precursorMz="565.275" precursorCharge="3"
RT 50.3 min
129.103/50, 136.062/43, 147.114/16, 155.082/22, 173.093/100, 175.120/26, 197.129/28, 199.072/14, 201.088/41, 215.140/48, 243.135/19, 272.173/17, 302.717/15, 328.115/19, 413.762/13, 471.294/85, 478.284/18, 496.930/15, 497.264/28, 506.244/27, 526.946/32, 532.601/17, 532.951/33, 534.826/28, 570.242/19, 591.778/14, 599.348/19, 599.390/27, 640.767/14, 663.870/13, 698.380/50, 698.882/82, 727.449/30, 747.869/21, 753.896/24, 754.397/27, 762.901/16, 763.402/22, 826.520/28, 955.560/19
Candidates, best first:
1) AES(ph)EELEVQKPQVK, 0.99
PTMs: phosphorylation on S3
Formula: C69H117N18O29P
Calculated monoisotopic mass: 1692.7971 Da
Matched intensity: 61%
Bond coverage: 10 of 13
From protein: SRC kinase signaling inhibitor 1 (SRCIN1, Q9C0H9)
Organism: Homo sapiens
Order taken from the database: A1-E2, P11-V13
Peak annotations:
129.10 → y1-H2O+
147.11 → y1+
173.09 → a2+
201.09 → b2+
215.14 → int(EL-CO)
243.14 → int(EL)
413.76 → y7++
471.29 → y4+
478.28 → y8++
534.83 → y9++
599.35 → y10++
599.39 → y5+
663.87 → y11++
698.38 → y12-H3PO4++
698.88 → y12-H3PO4++ isotope
727.45 → y6+
762.90 → y13-H3PO4++
763.40 → y13-H3PO4++ isotope
826.52 → y7+
955.56 → y8+

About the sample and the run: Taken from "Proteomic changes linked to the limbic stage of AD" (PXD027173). Sample origin: Homo sapiens. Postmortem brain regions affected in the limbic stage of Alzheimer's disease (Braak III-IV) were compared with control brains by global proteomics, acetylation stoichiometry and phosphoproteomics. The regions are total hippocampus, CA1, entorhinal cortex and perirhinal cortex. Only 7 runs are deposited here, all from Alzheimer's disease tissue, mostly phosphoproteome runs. Recorded for this sample: material: brain tissue, perirhinal cortex; clinical group: Alzheimer's disease (Braak stage III-IV); extract: Fe(III)-IMAC phosphopeptide enrichment. Digest: trypsin. Acquisition: HCD on Q Exactive HF.